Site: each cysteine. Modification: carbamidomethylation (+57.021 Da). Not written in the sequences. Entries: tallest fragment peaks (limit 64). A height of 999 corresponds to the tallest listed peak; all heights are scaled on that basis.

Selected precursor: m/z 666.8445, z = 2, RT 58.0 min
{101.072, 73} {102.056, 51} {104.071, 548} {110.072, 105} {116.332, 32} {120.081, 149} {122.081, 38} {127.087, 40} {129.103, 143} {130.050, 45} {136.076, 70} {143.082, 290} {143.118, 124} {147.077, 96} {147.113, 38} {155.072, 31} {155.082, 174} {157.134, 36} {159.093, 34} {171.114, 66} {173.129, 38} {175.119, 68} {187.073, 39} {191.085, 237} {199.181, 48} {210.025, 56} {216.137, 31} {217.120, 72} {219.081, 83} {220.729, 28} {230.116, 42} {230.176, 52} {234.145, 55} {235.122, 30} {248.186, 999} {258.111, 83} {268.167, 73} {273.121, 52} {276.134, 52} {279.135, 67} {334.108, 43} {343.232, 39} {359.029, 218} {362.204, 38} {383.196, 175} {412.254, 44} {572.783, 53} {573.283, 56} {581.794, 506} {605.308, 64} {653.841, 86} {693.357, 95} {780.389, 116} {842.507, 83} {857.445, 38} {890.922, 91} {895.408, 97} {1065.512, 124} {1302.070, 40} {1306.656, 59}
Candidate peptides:
1. AVPGLDSPSFQSK, 0.99
Modifications: none | Calculated monoisotopic mass: 1331.6721 Da | Backbone bonds with an ion: 8 of 12 | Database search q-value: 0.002 | Protein match: Remorin C-terminal domain-containing protein (AXG93_4332s1040, A0A176W2E2) | Termini: one end was not made by the enzyme | Residues the ladder does not order: A1-V2, G4-L5, P8-F10
Peaks accounted for:
147.113,y1
234.145,y2
362.204,y3
693.357,y6
780.389,y7
895.408,y8
1065.512,y10
581.794,y11^2
171.114,b2
268.167,b3
129.103,y1-18
216.137,y2-18
217.120,y2-17
572.783,y11-18^2
573.283,y11-17^2
143.118,a2
383.196,int. PGLD
101.072,immonium Q
120.081,immonium F

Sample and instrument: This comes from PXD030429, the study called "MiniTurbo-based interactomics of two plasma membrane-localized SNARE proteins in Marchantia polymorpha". Origin (species): Marchantia polymorpha. Streptavidin or Myc-Trap pulldown, on-bead trypsin digestion, stage-tip desalting; nanoLC C18 (EASY-nLC) coupled to Q Exactive (Plus), DDA Top10/Top15 HCD. The enzyme used for digestion was trypsin. The measurements used Q Exactive as the mass spectrometer and HCD for fragmentation.